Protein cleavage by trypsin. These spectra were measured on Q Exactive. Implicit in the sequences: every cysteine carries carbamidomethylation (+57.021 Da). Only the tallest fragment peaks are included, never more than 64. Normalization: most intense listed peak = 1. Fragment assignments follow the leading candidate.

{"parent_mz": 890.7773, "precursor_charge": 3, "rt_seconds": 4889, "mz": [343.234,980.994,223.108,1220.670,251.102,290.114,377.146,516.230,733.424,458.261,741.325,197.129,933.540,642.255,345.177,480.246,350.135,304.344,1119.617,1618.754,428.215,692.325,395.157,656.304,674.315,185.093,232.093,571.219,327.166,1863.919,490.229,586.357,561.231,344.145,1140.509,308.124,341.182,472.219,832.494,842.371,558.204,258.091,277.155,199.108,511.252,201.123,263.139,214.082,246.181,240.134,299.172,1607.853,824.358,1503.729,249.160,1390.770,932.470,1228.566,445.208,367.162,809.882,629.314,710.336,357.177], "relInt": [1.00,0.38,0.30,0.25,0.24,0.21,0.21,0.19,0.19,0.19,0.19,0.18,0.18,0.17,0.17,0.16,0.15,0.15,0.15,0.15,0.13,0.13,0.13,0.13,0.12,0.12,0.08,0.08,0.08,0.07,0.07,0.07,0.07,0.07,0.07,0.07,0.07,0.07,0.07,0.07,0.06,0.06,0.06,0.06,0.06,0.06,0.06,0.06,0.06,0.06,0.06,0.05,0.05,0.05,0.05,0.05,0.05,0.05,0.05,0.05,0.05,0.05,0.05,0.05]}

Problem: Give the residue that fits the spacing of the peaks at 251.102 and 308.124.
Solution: The gap equals 57.022 and corresponds to glycine (G), which has a residue mass of 57.021.

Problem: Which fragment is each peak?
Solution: y2+ at 246.181, y3+ at 343.234, y4+ at 458.261, y5+ at 586.357, y6+ at 733.424, y7+ at 832.494, y8+ at 933.540, y9+ at 1119.617, y10+ at 1220.670, y12+ at 1390.770, y16+ at 1863.919, y16++ at 932.470, y17++ at 980.994, b2+ at 251.102, b3+ at 308.124, b4+ at 395.157, b7+ at 710.336, b3-H2O+ at 290.114, b4-H2O+ at 377.146, b5-H2O+ at 490.229, b7-H2O+ at 692.325, a2+ at 223.108, a4+ at 367.162, int PV at 197.129, int TP at 199.108, int SL at 201.123, int SGS-H2O at 214.082, int SGS at 232.093, int PC at 258.091, int KDP at 341.182, int SGSL at 345.177, int PPCSE at 571.219, int PPCSEA at 642.255

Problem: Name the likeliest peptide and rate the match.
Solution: {"YSGSLTTPPCSEAVTWTVFKDPVK": "99%"}